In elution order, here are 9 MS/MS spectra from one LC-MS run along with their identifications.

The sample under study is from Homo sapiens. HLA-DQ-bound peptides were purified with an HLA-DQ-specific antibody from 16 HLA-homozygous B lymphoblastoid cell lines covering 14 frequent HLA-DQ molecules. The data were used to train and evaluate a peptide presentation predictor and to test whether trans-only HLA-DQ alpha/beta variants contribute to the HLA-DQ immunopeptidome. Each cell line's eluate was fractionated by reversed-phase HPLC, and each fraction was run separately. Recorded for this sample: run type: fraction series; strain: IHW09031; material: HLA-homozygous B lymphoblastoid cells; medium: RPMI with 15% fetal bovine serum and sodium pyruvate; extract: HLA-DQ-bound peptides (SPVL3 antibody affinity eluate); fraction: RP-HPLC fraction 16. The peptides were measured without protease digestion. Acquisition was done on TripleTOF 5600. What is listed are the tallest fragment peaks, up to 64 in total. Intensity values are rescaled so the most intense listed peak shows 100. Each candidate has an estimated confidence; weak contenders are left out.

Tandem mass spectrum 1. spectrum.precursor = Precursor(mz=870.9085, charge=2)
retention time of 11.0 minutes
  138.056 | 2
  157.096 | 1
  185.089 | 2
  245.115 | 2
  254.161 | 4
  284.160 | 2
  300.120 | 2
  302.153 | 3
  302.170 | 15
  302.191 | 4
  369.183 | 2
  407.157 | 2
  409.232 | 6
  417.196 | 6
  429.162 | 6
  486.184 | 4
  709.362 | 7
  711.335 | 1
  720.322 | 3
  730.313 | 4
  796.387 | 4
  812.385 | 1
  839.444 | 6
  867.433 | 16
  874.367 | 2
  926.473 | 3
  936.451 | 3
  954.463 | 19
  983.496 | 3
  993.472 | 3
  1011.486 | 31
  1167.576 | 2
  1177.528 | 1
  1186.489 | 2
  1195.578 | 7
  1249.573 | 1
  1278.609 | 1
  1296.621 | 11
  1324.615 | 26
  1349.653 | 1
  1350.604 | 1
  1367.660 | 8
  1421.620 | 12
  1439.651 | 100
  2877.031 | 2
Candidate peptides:
1. RPGPTAESASGPSEDPSV (prob. 99%)
Molecular formula: C71H113N21O30 | Mass error: +3.6 ppm | Share of listed intensity explained: 87% | Source protein: Sequestosome-1 (SQSTM1, Q13501) | Organism: Homo sapiens
Assignments:
- 302.170: y3
- 417.196: y4
- 730.313: y7
- 874.367: y9
- 254.161: b2
- 709.362: b7
- 796.387: b8
- 867.433: b9
- 954.463: b10
- 1011.486: b11
- 1195.578: b13
- 1324.615: b14
- 1439.651: b15
- 720.322: b15²⁺
- 284.160: y3-H2O
- 936.451: b10-H2O
- 993.472: b11-H2O
- 1421.620: b15-H2O
- 839.444: a9
- 926.473: a10
- 983.496: a11
- 1167.576: a13
- 1296.621: a14
- 157.096: int PS-CO
- 185.089: int PS
- 300.120: int DPS
- 429.162: int PSED

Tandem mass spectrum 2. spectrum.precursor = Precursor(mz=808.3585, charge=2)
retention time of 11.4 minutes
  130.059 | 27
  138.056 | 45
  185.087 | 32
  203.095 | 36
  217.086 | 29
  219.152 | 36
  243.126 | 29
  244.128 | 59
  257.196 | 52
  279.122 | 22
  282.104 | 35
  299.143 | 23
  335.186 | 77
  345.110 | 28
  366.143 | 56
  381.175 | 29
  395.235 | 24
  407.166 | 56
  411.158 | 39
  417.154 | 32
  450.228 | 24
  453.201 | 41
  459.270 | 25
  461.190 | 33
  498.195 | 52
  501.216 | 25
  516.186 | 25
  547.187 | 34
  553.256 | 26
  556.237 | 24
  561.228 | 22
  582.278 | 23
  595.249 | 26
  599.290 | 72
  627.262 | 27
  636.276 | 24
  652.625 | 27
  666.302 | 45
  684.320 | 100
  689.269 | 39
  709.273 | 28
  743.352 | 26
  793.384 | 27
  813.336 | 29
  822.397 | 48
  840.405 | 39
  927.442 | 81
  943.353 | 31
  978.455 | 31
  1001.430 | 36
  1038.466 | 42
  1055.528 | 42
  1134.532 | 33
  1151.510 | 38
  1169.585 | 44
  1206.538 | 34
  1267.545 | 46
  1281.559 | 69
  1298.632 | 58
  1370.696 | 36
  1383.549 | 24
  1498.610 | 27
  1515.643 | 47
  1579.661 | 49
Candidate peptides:
1. DTTENQSGVSFDKTS (prob. 99%)
Molecular formula: C65H102N18O30 | Mass error: +0.9 ppm | Share of listed intensity explained: 34% | Source protein: Sodium/potassium-transporting ATPase subunit alpha-1 (ATP1A1, P05023) | Organism: Homo sapiens
Assignments:
- 335.186: y3
- 450.228: y4
- 684.320: y6
- 840.405: y8
- 927.442: y9
- 1055.528: y10
- 1169.585: y11
- 1298.632: y12
- 217.086: b2
- 561.228: b5
- 689.269: b6
- 1281.559: b12
- 666.302: y6-H2O
- 822.397: y8-H2O
- 1038.466: y10-NH3
- 1151.510: y11-H2O
- 1001.430: b10-H2O

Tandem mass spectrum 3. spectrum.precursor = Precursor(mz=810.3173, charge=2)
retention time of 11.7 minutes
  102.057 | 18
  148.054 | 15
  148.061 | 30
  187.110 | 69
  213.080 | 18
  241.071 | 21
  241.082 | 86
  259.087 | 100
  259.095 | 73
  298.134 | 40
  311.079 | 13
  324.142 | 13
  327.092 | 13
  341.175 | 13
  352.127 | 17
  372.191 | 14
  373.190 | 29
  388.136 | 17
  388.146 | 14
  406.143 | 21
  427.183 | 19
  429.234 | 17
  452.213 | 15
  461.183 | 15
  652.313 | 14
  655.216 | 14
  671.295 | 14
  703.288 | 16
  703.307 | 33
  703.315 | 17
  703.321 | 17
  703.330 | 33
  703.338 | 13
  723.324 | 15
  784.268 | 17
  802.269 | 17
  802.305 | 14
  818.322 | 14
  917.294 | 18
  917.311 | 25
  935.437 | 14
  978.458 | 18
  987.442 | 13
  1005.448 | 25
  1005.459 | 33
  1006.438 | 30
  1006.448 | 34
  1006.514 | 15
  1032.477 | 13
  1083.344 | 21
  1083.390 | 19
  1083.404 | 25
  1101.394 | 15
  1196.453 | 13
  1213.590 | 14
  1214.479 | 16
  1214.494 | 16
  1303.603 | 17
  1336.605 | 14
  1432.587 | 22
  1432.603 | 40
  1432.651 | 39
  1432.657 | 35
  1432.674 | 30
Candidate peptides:
1. EEADNNEDPSIEEE (prob. 90%)
Molecular formula: C63H94N16O34 | Mass error: +5.1 ppm | Share of listed intensity explained: 27% | Source protein: Keratinocyte-associated transmembrane protein 2 (KCT2, Q8NC54) | Organism: Homo sapiens
Assignments:
- 148.061: y1
- 406.143: y3
- 703.315: y6
- 818.322: y7
- 259.095: b2
- 802.269: b7
- 917.311: b8
- 1101.394: b10
- 1214.479: b11
- 388.136: y3-H2O
- 241.082: b2-H2O
- 655.216: b6-H2O
- 784.268: b7-H2O
- 1083.390: b10-H2O
- 1196.453: b11-H2O
- 102.057: a1

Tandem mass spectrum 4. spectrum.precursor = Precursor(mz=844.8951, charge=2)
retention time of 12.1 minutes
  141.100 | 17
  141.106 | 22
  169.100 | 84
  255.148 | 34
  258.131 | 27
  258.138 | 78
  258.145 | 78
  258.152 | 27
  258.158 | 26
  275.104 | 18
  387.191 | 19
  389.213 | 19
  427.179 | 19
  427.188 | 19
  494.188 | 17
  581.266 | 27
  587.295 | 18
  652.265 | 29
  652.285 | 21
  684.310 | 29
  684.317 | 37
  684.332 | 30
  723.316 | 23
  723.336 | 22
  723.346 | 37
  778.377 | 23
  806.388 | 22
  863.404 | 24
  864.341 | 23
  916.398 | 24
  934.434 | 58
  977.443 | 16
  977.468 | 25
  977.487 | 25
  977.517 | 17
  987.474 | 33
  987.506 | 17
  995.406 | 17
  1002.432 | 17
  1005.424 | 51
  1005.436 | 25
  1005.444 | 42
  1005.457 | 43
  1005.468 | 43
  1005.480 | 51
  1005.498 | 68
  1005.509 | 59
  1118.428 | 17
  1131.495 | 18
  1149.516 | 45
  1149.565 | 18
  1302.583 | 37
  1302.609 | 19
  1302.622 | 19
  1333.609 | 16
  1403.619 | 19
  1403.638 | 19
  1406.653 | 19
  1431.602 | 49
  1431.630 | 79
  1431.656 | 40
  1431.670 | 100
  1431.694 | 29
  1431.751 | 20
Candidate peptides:
1. GPGAPPEQEAAPAEEPAA (prob. 90%)
Molecular formula: C72H109N19O28 | Mass error: +4.0 ppm | Share of listed intensity explained: 24% | Source protein: Myristoylated alanine-rich C-kinase substrate (MARCKS, P29966) | Organism: Homo sapiens
Assignments:
- 258.145: y3
- 387.191: y4
- 684.317: y7
- 1406.653: y14
- 863.404: b9
- 934.434: b10
- 1005.468: b11
- 1302.609: b14
- 1431.630: b15
- 987.474: b11-H2O
- 977.468: a11
- 1403.638: a15
- 427.188: int PAEE
- 581.266: int PPEQE

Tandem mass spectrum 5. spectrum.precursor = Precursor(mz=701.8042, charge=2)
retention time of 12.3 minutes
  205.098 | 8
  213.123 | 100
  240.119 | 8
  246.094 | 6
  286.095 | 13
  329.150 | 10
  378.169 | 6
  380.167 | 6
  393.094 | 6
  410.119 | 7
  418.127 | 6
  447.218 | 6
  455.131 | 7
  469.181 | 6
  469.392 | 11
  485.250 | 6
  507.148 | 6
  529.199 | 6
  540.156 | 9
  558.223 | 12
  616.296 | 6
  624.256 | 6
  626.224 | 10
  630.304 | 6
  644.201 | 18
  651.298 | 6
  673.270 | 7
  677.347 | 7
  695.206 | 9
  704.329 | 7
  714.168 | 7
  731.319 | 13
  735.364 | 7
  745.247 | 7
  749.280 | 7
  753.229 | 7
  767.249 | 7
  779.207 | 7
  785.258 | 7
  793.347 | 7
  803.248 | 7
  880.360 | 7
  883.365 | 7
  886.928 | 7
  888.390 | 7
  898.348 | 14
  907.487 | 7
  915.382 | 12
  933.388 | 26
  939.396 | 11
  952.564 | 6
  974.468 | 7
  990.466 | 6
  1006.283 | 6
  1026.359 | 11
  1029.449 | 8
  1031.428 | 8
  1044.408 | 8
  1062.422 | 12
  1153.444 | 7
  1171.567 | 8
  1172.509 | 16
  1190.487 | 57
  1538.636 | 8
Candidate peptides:
1. EDNSESSAIEQPP (prob. 90%)
Molecular formula: C56H87N15O27 | Mass error: +3.0 ppm | Share of listed intensity explained: 39% | Source protein: NEDD4 family-interacting protein 2 (NDFIP2, Q9NV92) | Organism: Homo sapiens
Assignments:
- 213.123: y2
- 749.280: b7
- 933.388: b9
- 1062.422: b10
- 1190.487: b11
- 644.201: b6-H2O
- 803.248: b8-NH3
- 915.382: b9-H2O
- 1044.408: b10-H2O
- 1172.509: b11-H2O

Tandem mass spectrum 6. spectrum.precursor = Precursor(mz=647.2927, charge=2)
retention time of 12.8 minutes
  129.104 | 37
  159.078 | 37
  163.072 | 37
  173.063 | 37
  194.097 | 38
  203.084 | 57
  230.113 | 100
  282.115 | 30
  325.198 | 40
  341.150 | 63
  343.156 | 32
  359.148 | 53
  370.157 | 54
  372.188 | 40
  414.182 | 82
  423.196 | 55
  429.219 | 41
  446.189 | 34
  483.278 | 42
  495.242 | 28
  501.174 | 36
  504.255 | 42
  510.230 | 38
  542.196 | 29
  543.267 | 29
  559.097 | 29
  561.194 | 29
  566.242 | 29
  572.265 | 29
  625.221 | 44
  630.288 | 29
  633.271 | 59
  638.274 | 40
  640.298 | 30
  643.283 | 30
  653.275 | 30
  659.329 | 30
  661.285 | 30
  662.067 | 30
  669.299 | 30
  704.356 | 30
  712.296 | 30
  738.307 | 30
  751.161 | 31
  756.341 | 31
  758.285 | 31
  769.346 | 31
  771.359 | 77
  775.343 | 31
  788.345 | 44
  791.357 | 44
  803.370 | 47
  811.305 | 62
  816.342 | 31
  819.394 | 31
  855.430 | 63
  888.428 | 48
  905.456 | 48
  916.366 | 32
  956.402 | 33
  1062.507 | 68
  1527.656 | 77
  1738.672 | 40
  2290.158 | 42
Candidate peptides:
1. SAAMAASANIENSG (prob. 99%)
Molecular formula: C50H84N16O22S | Mass error: +3.2 ppm | Share of listed intensity explained: 21% | Source protein: Porimin (TMEM123, Q8N131) | Organism: Homo sapiens
Assignments:
- 163.072: y2
- 633.271: y6
- 791.357: y8
- 159.078: b2
- 230.113: b3
- 661.285: b8
- 775.343: b9
- 888.428: b10
- 414.182: b5-H2O
- 572.265: b7-H2O
- 643.283: b8-H2O
- 638.274: precursor-H2O²⁺

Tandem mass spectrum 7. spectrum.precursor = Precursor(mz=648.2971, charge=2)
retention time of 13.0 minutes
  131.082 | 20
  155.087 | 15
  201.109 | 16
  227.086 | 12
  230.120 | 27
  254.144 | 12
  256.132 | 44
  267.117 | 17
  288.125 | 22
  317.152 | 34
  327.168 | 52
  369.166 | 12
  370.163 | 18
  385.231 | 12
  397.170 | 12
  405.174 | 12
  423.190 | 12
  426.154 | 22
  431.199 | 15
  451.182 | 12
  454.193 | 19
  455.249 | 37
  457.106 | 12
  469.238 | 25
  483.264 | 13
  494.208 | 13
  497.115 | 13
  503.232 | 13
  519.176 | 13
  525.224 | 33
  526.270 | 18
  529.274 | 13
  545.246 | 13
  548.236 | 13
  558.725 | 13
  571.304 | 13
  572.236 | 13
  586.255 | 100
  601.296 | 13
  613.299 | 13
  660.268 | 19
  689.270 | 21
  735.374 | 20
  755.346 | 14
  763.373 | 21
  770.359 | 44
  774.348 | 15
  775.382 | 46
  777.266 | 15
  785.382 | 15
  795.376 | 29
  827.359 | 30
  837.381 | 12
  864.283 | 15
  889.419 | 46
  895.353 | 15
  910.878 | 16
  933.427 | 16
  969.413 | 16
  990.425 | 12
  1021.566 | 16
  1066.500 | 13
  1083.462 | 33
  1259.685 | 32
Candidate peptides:
1. [Acetyl]-AAAAAAGPSPGSGPGD (prob. 90%)
Molecular formula: C53H82N16O22 | Mass error: +0.5 ppm | Share of listed intensity explained: 27% | Source protein: Vacuolar protein sorting-associated protein 51 homolog (VPS51, Q9UID3) | Organism: Homo sapiens
Assignments:
- 288.125: y3
- 586.255: y7
- 770.359: y9
- 827.359: y10
- 969.413: y12
- 256.132: b3
- 327.168: b4
- 469.238: b6
- 526.270: b7
- 933.427: b12-H2O

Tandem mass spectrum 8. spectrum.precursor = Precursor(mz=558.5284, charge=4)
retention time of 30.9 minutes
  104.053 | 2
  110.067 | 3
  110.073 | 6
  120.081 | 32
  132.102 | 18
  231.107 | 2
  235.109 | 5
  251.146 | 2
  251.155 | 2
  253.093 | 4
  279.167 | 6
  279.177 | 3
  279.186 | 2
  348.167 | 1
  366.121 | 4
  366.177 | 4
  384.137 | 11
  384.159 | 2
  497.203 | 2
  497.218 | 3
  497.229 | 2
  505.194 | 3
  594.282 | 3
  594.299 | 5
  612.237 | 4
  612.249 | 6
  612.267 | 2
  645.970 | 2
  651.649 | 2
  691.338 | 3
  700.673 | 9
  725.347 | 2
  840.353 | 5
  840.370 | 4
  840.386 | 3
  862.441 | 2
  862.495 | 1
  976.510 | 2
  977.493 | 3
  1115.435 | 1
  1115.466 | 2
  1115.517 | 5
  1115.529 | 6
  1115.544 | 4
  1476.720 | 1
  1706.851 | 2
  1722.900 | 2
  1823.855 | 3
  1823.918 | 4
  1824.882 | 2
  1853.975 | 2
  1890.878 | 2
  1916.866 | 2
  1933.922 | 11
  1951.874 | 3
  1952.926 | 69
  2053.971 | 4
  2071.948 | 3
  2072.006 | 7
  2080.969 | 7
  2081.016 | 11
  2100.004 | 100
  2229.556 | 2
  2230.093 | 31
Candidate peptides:
1. MDHLDIDHNKKIDFTEFL (prob. 90%)
Molecular formula: C100H151N25O31S | Mass error: +5.2 ppm | Share of listed intensity explained: 64% | Source protein: Filaggrin (FLG, P20930) | Organism: Homo sapiens
Assignments:
- 132.102: y1
- 279.167: y2
- 384.137: b3
- 497.218: b4
- 612.249: b5
- 725.347: b6
- 840.353: b7
- 1823.855: b15
- 1952.926: b16
- 651.649: b16³⁺
- 2100.004: b17
- 700.673: b17³⁺
- 366.121: b3-H2O
- 2072.006: a17
- 251.155: int HL
- 253.093: int DH
- 366.177: int DHL
- 104.053: immonium M
- 110.073: immonium H
- 120.081: immonium F
- 1824.882: b15 13C

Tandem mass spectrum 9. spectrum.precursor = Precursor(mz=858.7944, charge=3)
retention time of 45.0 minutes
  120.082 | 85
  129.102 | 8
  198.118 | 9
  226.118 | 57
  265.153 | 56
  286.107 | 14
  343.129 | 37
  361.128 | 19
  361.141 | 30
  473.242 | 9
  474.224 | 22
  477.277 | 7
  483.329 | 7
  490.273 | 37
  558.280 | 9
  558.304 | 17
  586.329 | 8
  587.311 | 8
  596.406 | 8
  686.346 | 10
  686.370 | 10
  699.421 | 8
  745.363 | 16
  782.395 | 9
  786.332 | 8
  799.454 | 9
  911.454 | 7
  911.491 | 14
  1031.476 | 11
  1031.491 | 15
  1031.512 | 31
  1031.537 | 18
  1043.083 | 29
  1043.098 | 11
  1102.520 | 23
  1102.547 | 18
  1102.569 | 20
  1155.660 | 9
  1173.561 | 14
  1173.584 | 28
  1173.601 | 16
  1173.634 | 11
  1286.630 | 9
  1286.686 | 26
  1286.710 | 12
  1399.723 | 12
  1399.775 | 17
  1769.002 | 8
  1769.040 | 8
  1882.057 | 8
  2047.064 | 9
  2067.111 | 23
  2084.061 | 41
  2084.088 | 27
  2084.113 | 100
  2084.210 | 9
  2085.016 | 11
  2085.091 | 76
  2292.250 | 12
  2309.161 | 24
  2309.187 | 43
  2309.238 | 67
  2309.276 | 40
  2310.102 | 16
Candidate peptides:
1. [Acetyl]-SSSGLNSEKVAALIQKLNSDPQFV (prob. 90%)
Molecular formula: C112H184N30O39 | Mass error: +10.7 ppm | Share of listed intensity explained: 53% | Source protein: Bleomycin hydrolase (BLMH, Q13867) | Organism: Homo sapiens
Assignments:
- 265.153: y2
- 490.273: y4
- 361.141: b4
- 474.224: b5
- 1031.491: b10
- 1102.547: b11
- 1173.584: b12
- 587.311: b12²⁺
- 1286.686: b13
- 1399.723: b14
- 1769.002: b17
- 2085.091: b20
- 1043.083: b20²⁺
- 2310.102: b22
- 473.242: y4-NH3
- 1882.057: y17-H2O
- 2084.113: y19-NH3
- 286.107: b3-H2O
- 343.129: b4-H2O
- 786.332: b8-H2O
- 2067.111: b20-H2O
- 2292.250: b22-H2O
- 226.118: int PQ
- 483.329: int LIQK
- 120.082: immonium F